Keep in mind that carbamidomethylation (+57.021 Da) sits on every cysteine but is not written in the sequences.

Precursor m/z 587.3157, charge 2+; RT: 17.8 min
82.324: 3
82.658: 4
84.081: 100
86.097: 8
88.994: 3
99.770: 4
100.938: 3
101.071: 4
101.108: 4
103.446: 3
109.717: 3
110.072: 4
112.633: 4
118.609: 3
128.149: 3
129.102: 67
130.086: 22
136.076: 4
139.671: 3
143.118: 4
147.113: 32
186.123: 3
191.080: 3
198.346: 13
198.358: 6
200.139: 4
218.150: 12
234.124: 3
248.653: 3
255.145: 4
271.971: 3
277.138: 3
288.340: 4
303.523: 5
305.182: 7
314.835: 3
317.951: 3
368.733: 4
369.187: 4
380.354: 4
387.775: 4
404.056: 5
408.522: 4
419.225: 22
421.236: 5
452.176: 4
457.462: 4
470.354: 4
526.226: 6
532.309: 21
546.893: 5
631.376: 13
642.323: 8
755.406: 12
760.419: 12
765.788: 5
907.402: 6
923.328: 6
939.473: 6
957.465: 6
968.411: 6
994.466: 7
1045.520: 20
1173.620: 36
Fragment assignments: 147.113 y1 +K, 218.150 y2 +A, 305.182 y3 +S, 419.225 y4 +N, 532.309 y5 +L, 631.376 y6 +V, 760.419 y7 +E, 1045.520 y10 +GNN, 186.123 b2 +KG, 642.323 b6, 755.406 b7 +L, 129.102 y1-18, 130.086 y1-17, 200.139 y2-18, 526.226 b5-17, 101.108 a1, 1173.620 prec, 84.081 K-17 immonium, 86.097 L/I immonium
Candidates, best first:
#1 KGNNEVLNSAK | 0.99
Mass error: +1.6 ppm
Share of listed intensity explained: 68%
Protein: Nucleolar protein 12 (G4VSL0)
Taxon: Schistosoma mansoni
Measured neutral mass: 1172.617 Da

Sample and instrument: The biological source of the sample is Schistosoma mansoni. Recorded for this sample: material: esophageal fragment; time: adult, 45 days after mouse infection. Proteins were proteolysed with trypsin.